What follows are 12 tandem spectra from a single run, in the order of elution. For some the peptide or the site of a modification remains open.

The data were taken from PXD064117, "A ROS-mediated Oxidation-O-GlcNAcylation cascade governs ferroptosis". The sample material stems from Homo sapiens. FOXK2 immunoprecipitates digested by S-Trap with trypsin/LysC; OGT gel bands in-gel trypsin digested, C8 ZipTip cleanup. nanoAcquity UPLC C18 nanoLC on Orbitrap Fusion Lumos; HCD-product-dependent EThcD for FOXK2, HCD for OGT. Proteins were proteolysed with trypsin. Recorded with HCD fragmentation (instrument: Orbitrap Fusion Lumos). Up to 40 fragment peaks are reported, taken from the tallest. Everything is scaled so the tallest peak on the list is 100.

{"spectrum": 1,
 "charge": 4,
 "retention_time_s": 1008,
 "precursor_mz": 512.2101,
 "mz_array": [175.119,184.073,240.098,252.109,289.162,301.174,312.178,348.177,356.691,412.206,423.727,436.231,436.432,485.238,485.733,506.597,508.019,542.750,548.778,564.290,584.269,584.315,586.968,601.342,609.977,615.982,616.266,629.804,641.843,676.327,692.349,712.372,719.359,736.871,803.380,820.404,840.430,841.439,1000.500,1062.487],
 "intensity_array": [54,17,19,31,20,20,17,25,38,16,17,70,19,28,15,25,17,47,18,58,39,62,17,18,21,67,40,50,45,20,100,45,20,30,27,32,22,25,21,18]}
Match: GQHEM(+15.99)SEM(+15.99)DGRWEEHR
How sure: strong, 90%
Mods: oxidation on M5 and oxidation on M8
Monoisotopic mass: 2044.8116 Da
Source protein: Desmoglein-2 (DSG2, Q14126)
Organism: Homo sapiens
Precursor neutral mass: 2044.811 Da
What each peak is:
175.119 → y1
312.178 → y2
485.238 → y7++
542.750 → y8++
584.269 → y9-CH4SO++
616.266 → y9++

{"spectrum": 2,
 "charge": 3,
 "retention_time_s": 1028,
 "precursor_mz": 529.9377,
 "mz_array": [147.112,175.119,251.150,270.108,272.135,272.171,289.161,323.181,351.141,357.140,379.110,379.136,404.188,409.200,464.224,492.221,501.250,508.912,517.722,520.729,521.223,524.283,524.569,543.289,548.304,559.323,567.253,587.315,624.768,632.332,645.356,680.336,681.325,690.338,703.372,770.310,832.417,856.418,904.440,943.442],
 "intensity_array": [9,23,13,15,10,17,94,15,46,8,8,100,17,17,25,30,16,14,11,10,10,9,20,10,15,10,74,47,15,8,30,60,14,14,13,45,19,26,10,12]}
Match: LRESTPGDSPSTVNK
How sure: strong, 90%
Mods: none
Monoisotopic mass: 1586.7900 Da
Source protein: Ubiquitin-associated protein 2 (UBAP2, Q5T6F2)
Organism: Homo sapiens
Precursor neutral mass: 1586.791 Da
What each peak is:
147.112 → y1
323.181 → y6++
501.250 → y10++
548.304 → y5
559.323 → a5
587.315 → b5
645.356 → y6
856.418 → b8
904.440 → y9
943.442 → b9

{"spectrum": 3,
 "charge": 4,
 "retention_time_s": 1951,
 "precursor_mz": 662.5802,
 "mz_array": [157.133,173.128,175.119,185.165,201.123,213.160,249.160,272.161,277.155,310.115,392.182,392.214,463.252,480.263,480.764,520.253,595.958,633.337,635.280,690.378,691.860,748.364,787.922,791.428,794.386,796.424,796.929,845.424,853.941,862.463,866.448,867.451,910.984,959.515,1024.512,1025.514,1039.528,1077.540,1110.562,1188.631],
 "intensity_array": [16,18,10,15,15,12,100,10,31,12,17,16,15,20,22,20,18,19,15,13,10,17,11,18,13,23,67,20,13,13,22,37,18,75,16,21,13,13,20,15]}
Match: LAYM(+15.99)PHTFFIGDHANM(+15.99)FPHLKK
How sure: weak, 60%
Precursor neutral mass: 2646.292 Da
What each peak is:
157.133 → a2
845.424 → y21+++

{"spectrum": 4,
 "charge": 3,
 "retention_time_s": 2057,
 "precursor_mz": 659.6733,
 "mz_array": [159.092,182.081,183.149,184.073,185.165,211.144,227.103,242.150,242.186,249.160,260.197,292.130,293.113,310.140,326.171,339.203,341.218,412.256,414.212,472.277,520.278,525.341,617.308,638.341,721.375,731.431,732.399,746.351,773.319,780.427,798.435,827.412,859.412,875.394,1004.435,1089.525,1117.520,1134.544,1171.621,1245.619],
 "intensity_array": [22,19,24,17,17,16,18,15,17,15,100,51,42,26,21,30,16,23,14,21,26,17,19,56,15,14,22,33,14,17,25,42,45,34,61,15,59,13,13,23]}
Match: RISEMEEELKM(+15.99)LPDLK
How sure: very strong, 99%
Mods: oxidation on M11
Monoisotopic mass: 1975.9959 Da
Source protein: Protein phosphatase 1 regulatory subunit 12A (PPP1R12A, O14974)
Organism: Homo sapiens
Precursor neutral mass: 1975.998 Da
What each peak is:
242.186 → y2-H2O
260.197 → y2
326.171 → int LPD
472.277 → y4
617.308 → b5
638.341 → precursor-CH4SO+++
732.399 → y6
746.351 → b6
859.412 → b14++
875.394 → b7
1004.435 → b8
1089.525 → a9
1117.520 → b9
1245.619 → b10

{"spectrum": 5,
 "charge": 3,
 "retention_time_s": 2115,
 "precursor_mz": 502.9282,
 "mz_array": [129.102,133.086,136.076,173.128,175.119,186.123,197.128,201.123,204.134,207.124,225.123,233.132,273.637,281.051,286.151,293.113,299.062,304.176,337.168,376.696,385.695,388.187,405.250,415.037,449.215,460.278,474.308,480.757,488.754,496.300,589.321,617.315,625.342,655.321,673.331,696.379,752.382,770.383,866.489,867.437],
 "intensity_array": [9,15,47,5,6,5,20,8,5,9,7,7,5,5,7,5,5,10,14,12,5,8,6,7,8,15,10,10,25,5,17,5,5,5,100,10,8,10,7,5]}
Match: DENIVIAEDFTIK
How sure: weak, 55%
Could also be: DVYAVLQLEAEEK (very weak, 5%)
The fragments do not clearly separate these candidates.
Precursor neutral mass: 1505.763 Da
What each peak is, assuming the first:
129.102 → y1-H2O
376.696 → y6++
696.379 → y12++
752.382 → y6

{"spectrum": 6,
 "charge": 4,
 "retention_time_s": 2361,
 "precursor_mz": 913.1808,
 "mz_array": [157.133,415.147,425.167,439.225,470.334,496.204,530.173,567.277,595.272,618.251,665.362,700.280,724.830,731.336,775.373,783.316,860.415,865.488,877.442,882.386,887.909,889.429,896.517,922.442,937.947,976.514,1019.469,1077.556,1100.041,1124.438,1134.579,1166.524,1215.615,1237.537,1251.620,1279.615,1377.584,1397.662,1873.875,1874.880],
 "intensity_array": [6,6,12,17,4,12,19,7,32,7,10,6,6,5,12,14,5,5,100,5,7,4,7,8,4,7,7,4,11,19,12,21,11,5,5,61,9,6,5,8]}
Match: GTNVM(+15.99)VTHYFLPPDDAVPSDDDLGTVPDYNQLK
How sure: strong, 90%
Mods: oxidation on M5
Monoisotopic mass: 3648.6930 Da
Source protein: Host cell factor 1 (HCFC1, P51610)
Organism: Homo sapiens
Precursor neutral mass: 3648.694 Da
What each peak is:
415.147 → int PSDD
425.167 → int PPDD
439.225 → y7++
496.204 → int PPDDA
530.173 → int PSDDD
595.272 → int PPDDAV
618.251 → int PDYNQ
665.362 → y5
731.336 → int PDYNQL
860.415 → y7-NH3
877.442 → y7
887.909 → b16++
976.514 → y8
1019.469 → b9
1077.556 → y9
1134.579 → y10
1166.524 → b10
1215.615 → b11-CH4SO
1251.620 → a11
1279.615 → b11
1397.662 → y25++
1873.875 → b17
1874.880 → b17 isotope

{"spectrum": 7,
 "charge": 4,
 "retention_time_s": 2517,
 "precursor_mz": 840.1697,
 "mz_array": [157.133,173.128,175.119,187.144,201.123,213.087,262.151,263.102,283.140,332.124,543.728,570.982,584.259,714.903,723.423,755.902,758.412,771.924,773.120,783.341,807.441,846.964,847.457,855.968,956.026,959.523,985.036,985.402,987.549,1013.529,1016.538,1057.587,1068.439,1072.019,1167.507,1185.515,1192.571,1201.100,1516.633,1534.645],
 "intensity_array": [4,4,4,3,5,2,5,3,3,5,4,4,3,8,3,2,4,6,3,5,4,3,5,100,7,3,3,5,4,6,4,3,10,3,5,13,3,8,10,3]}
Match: (-17.03)-QYQHGSVSDTVFDSIPANPALLTYPRPGTSR
How sure: strong, 90%
Mods: cyclisation to pyroglutamate on the N-terminus
Monoisotopic mass: 3356.6426 Da
Source protein: Plakophilin-2 (PKP2, Q99959)
Organism: Homo sapiens
Precursor neutral mass: 3356.650 Da
What each peak is:
173.128 → int TV-CO
175.119 → y1
201.123 → int TV
262.151 → y2
263.102 → int FD
283.140 → int PAN
543.728 → b10++
570.982 → y16+++
584.259 → b11-H2O++
714.903 → y13++
771.924 → y14++
783.341 → b7
807.441 → y15++
846.964 → y16-H2O++
847.457 → y16-NH3++
855.968 → y16++
956.026 → y18++
985.402 → b9
1068.439 → b10-H2O
1167.507 → b11-H2O
1185.515 → b11
1516.633 → b14-H2O
1534.645 → b14

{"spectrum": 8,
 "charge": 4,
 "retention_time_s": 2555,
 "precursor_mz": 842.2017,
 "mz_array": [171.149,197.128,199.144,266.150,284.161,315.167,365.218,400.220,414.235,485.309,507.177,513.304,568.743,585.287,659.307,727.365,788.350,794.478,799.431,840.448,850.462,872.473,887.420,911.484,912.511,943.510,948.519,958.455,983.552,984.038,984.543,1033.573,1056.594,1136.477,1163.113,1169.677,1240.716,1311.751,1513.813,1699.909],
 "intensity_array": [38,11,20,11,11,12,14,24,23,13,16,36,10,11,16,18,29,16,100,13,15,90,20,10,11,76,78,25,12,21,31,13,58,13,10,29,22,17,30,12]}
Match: VVSNLPAITM(+15.99)EEVAPVSVSDAALLAPEEIKEK
How sure: strong, 90%
Mods: oxidation on M10
Monoisotopic mass: 3364.7687 Da
Source protein: U3 small nucleolar ribonucleoprotein protein MPP10 (MPHOSPH10, O00566)
Organism: Homo sapiens
Precursor neutral mass: 3364.778 Da
What each peak is:
171.149 → a2
197.128 → int PV
199.144 → b2
266.150 → int PVS-H2O
284.161 → int PVS
315.167 → int SNL
400.220 → b4
414.235 → int VSNL
485.309 → a5
507.177 → int TM(+15.99)EE
513.304 → b5
585.287 → int PVSVSD
659.307 → int PAITM(+15.99)E
794.478 → b8
850.462 → y16++
872.473 → y7
943.510 → y8
948.519 → y18++
984.038 → y19++
984.543 → y19++ isotope
1033.573 → y20++
1056.594 → y9
1169.677 → y10
1240.716 → y11
1311.751 → y12
1513.813 → y14
1699.909 → y16

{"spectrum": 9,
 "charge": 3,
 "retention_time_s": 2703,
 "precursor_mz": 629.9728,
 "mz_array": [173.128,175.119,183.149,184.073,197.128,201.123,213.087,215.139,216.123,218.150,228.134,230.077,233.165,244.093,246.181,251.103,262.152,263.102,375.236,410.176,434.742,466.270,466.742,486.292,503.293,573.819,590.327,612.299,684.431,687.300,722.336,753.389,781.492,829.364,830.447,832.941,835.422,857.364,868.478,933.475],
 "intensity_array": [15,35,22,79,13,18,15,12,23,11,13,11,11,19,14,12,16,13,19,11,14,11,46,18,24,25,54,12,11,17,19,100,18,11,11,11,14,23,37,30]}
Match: M(+15.99)YVFGGWVPLVM(+15.99)DDVK
How sure: strong, 90%
Mods: oxidation on M1 and oxidation on M12
Monoisotopic mass: 1886.8947 Da
Source protein: Host cell factor 1 (HCFC1, P51610)
Organism: Homo sapiens
Precursor neutral mass: 1886.897 Da
What each peak is:
246.181 → y2
410.176 → b3
434.742 → y8-CH4SO++
466.742 → y8++
722.336 → y6
829.364 → a7
835.422 → y7
857.364 → b7
868.478 → y8-CH4SO

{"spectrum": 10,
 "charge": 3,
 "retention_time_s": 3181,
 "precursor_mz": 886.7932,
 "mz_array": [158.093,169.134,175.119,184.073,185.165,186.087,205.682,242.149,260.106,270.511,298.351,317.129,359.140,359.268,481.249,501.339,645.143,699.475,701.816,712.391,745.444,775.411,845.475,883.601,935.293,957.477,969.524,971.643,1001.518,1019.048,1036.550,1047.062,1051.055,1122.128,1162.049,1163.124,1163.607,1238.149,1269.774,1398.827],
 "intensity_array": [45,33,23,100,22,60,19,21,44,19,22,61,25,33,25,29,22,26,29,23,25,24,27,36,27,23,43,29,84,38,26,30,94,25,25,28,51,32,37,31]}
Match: NAMQIVGFM(+15.99)DHEAESVLAVVAAVLK
How sure: strong, 90%
Mods: oxidation on M9
Monoisotopic mass: 2657.3557 Da
Source protein: Unconventional myosin-Ib (MYO1B, O43795)
Organism: Homo sapiens
Precursor neutral mass: 2657.358 Da
What each peak is:
158.093 → a2
186.087 → b2
242.149 → int VAA
317.129 → b3
359.268 → y3
501.339 → y5
699.475 → y7
883.601 → y9
969.524 → y19-CH4SO++
1001.518 → y19++
1051.055 → y20++
1163.124 → y22-NH3++
1269.774 → y13
1398.827 → y14

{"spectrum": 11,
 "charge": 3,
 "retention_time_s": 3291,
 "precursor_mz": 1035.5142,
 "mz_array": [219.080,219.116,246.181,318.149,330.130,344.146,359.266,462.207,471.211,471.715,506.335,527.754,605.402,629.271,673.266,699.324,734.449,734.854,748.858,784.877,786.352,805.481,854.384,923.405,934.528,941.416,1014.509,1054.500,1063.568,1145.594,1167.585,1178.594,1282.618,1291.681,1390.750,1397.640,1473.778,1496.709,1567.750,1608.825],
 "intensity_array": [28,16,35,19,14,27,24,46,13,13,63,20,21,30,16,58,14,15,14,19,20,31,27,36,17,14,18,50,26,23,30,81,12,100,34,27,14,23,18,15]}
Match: VM(+15.99)AHSSPQSILDDVAM(+15.99)VLDEEAEVFIVK
How sure: very strong, 99%
Mods: oxidation on M2 and oxidation on M16
Monoisotopic mass: 3103.5094 Da
Source protein: RNA-binding protein 25 (RBM25, P49756)
Organism: Homo sapiens
Precursor neutral mass: 3103.521 Da
What each peak is:
219.080 → int M(+15.99)A
219.116 → a2
246.181 → y2
318.149 → b3
330.130 → int DDV
344.146 → int LDD
359.266 → y3
462.207 → b9-H2O++
471.211 → b9++
471.715 → b9++ isotope
506.335 → y4
527.754 → b10++
605.402 → y5
629.271 → b6
699.324 → b13++
734.449 → y6
748.858 → b14++
805.481 → y7
854.384 → b8
923.405 → b9-H2O
934.528 → y8
941.416 → b9
1054.500 → b10
1063.568 → y9
1167.585 → b11
1178.594 → y10
1282.618 → b12
1291.681 → y11
1390.750 → y12
1397.640 → b13
1473.778 → y13-CH4SO
1496.709 → b14
1567.750 → b15
1608.825 → y14

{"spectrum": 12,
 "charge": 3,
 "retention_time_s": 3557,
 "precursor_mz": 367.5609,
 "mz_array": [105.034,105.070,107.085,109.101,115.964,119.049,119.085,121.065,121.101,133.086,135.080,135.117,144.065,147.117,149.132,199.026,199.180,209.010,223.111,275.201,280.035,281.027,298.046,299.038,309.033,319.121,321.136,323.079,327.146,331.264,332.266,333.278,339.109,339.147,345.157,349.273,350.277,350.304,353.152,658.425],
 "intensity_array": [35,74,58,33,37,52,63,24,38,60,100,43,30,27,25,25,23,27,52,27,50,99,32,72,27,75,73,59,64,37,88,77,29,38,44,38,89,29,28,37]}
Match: LVTELLSGIR
How sure: weak, 60%
Precursor neutral mass: 1099.661 Da
What each peak is:
658.425 → y6